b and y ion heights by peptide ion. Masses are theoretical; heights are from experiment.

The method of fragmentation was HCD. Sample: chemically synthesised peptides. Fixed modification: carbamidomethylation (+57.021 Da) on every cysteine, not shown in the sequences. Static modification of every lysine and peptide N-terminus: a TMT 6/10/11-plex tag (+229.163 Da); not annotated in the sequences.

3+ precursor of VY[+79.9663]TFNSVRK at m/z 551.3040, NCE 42
	(266.692 0.080) "y2++"
	(316.226 0.100) "y3++"
	(329.239 0.510) "b1"
	(359.742 0.240) "y4++"
	(376.276 1.000) "y1"
	(416.764 0.170) "y5++"
	(490.298 0.130) "y6++"
	(532.377 0.050) "y2"
	(540.822 0.100) "y7++"
	(572.268 0.360) "b2"
	(638.818 0.130) "b8++"
	(662.337 0.220) "y8++"
	(673.316 0.580) "b3"
	(718.477 0.040) "y4"
	(820.384 0.250) "b4"
	(832.520 0.060) "y5"
	(934.427 0.170) "b5"
	(979.589 0.080) "y6"
	(1021.459 0.050) "b6"
	(1080.636 0.040) "y7"
	(1120.528 0.070) "b7"
	(1323.666 0.070) "y8"

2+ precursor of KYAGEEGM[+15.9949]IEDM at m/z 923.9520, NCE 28
	(150.058 0.040) "y1"
	(265.085 0.060) "y2"
	(394.128 0.040) "y3"
	(507.212 0.040) "y4"
	(568.821 0.220) "b6++"
	(587.428 0.110) "b1"
	(597.332 0.180) "b7++"
	(670.850 0.780) "b8++"
	(711.269 0.010) "y6"
	(727.392 0.450) "b9++"
	(750.491 0.050) "b2"
	(791.913 0.750) "b10++"
	(821.529 0.070) "b3"
	(849.426 1.000) "b11++"
	(878.550 0.030) "b4"
	(1007.593 0.080) "b5"
	(1136.635 0.080) "b6"
	(1193.657 0.040) "b7"
	(1340.692 0.060) "b8"
	(1453.776 0.030) "b9"

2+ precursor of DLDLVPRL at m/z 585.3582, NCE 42
	(132.102 0.010) "y1"
	(288.203 0.020) "y2"
	(345.197 0.240) "b1"
	(356.721 0.040) "y6++"
	(385.256 0.170) "y3"
	(458.281 0.080) "b2"
	(484.324 0.330) "y4"
	(519.811 0.040) "b7++"
	(573.308 1.000) "b3"
	(597.408 0.330) "y5"
	(686.392 0.430) "b4"
	(712.435 0.120) "y6"
	(785.461 0.150) "b5"
	(825.519 0.100) "y7"
	(882.513 0.010) "b6"

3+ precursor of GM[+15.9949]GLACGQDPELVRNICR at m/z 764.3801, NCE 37
	(175.119 0.070) "y1"
	(287.192 0.020) "b1"
	(335.150 0.010) "y2"
	(448.234 0.010) "y3"
	(465.769 0.070) "y7++"
	(491.249 0.010) "b3"
	(562.277 0.030) "y4"
	(578.816 1.000) "y9++"
	(604.333 0.020) "b4"
	(675.370 0.020) "b5"
	(728.870 0.010) "y12++"
	(844.404 0.010) "y14++"
	(929.457 0.020) "y16++"
	(1135.507 0.020) "b9"
	(1156.625 0.020) "y9"

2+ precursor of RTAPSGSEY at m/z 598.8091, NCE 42
	(182.081 1.000) "y1"
	(328.208 0.220) "b4++"
	(371.724 0.270) "b5++"
	(400.235 0.560) "b6++"
	(443.751 0.610) "b7++"
	(487.319 0.130) "b2"
	(508.272 0.700) "b8++"
	(558.356 0.250) "b3"
	(639.262 0.260) "y6"
	(742.441 0.210) "b5"
	(799.462 0.540) "b6"
	(886.494 0.370) "b7"
	(1015.537 0.230) "b8"

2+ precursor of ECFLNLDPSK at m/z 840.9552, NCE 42
	(359.213 0.360) "b1"
	(376.276 0.320) "y1"
	(463.308 0.140) "y2"
	(519.243 0.470) "b2"
	(560.361 1.000) "y3"
	(666.312 0.320) "b3"
	(675.387 0.050) "y4"
	(779.396 0.150) "b4"
	(788.472 0.020) "y5"
	(893.439 0.210) "b5"
	(902.514 0.020) "y6"
	(1006.523 0.040) "b6"
	(1121.550 0.100) "b7"

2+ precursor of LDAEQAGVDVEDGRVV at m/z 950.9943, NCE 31
	(343.254 0.214) "b1"
	(430.277 1.000) "y4"
	(458.281 0.500) "b2"
	(529.318 0.071) "b3"
	(545.304 0.143) "y5"
	(658.361 0.286) "b4"
	(773.415 0.571) "y7"
	(786.419 0.214) "b5"
	(842.921 0.286) "b14++"
	(857.457 0.214) "b6"
	(888.442 0.071) "y8"
	(892.455 0.071) "b15++"
	(914.478 0.071) "b7"
	(1013.547 0.143) "b8"
	(1044.532 0.071) "y10"
	(1115.569 0.071) "y11"
	(1128.573 0.357) "b9"
	(1227.642 0.071) "b10"
	(1243.628 0.071) "y12"
	(1443.707 0.143) "y14"
	(1471.711 0.214) "b12"
	(1558.734 0.071) "y15"

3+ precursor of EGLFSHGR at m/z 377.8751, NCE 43
	(175.119 0.460) "y1"
	(185.103 0.170) "y3++"
	(228.619 0.030) "y4++"
	(232.140 0.360) "y2"
	(359.213 0.460) "b1"
	(369.199 0.180) "y3"
	(416.234 1.000) "b2"
	(456.231 0.250) "y4"
	(529.318 0.240) "b3"
	(603.300 0.050) "y5"
	(676.387 0.020) "b4"

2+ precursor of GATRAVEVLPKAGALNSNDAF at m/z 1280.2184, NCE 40
	(166.086 0.051) "y1"
	(287.192 0.143) "b1"
	(358.229 0.214) "b2"
	(459.276 0.143) "b3"
	(612.369 0.092) "b10++"
	(615.378 0.337) "b4"
	(686.415 0.102) "b5"
	(785.483 0.122) "b6"
	(790.998 0.796) "b11++"
	(826.517 0.398) "b12++"
	(855.027 0.837) "b13++"
	(890.546 0.479) "b14++"
	(914.526 1.000) "b7"
	(947.088 0.112) "b15++"
	(1004.109 0.367) "b16++"
	(1013.594 0.388) "b8"
	(1047.625 0.092) "b17++"
	(1104.647 0.133) "b18++"
	(1126.678 0.408) "b9"
	(1162.160 0.388) "b19++"
	(1433.759 0.112) "y12"